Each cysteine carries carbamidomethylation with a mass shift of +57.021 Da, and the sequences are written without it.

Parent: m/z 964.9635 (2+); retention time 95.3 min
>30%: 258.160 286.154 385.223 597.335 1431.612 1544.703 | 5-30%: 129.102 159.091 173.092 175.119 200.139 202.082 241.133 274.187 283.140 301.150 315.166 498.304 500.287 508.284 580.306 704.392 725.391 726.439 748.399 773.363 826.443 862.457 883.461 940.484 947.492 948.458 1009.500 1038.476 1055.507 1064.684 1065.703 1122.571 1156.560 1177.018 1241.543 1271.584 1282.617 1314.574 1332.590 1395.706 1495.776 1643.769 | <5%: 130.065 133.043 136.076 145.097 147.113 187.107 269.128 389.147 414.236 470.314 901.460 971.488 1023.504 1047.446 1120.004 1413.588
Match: WVVLCDTN[Deamidated]GGTQPPEVR
Confidence: 0.99
PTMs: deamidation on N8
Chemical formula: C83H129N23O28S
Theoretical neutral mass: 1927.9098 Da
Precursor error: +1.4 ppm
Bond coverage: 14 of 16
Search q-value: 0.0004
Neutral mass: 1927.912 Da
Residues whose order the peaks leave open: W1-V2, P14-E15
Interpreted peaks: 133.043 (imm(C(cam))); 159.091 (imm(W)); 175.119 (y1); 258.160 (a2); 274.187 (y2); 286.154 (b2); 385.223 (b3); 389.147 (LCD internal); 470.314 (a4); 498.304 (b4); 500.287 (y4); 580.306 (y5-17); 597.335 (y5); 725.391 (y6); 773.363 (b6); 826.443 (y7); 883.461 (y8); 940.484 (y9); 1038.476 (y10-17); 1055.507 (y10); 1156.560 (y11); 1271.584 (y12); 1314.574 (b12-18); 1332.590 (b12); 1431.612 (y13); 1544.703 (y14); 1643.769 (y15)

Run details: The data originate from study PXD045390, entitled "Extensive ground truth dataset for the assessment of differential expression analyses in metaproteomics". Digestion of the proteins employed trypsin. Spectra were acquired by HCD fragmentation; the instrument was Orbitrap Exploris 480.